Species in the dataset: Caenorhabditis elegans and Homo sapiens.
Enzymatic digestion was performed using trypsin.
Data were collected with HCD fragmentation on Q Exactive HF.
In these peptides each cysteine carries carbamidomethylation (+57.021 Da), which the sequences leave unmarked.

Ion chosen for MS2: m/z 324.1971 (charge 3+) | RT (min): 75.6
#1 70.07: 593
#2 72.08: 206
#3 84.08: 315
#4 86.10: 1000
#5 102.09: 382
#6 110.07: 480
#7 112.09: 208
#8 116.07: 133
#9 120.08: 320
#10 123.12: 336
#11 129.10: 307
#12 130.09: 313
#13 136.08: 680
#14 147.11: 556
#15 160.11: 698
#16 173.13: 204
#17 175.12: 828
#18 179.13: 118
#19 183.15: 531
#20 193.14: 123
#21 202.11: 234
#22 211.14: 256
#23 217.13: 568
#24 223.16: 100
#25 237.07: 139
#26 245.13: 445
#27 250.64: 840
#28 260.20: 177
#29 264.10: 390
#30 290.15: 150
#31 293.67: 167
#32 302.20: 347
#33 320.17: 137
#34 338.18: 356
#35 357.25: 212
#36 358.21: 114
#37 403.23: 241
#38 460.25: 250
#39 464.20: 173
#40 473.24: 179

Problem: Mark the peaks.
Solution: 147.11 (y1+ +K); 260.20 (y2+ +I); 357.25 (y3+ +P); 179.13 (y3++); 338.18 (b3+ +SLH); 129.10 (y1-H2O+); 130.09 (y1-NH3+); 320.17 (b3-H2O+); 217.13 (b4-H2O++); 173.13 (a2+); 70.07 (Imm-P); 84.08 (Imm-K-NH3); 86.10 (Imm-L/I); 110.07 (Imm-H); 136.08 (Imm-Y)

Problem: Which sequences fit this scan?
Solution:
1. SLHLYPIK | very strong

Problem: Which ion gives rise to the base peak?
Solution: That peak, m/z 86.10, is Imm-L/I: the immonium ion of leucine or isoleucine.

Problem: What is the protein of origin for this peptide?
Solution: MOSC domain-containing protein (CELE_F56A11.5, U4PC34, Caenorhabditis elegans), residues 50 to 57.

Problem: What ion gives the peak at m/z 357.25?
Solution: The m/z 357.25 peak is y3+, meaning the last 3 residues (PIK), charge 1+.

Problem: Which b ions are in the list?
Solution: b3.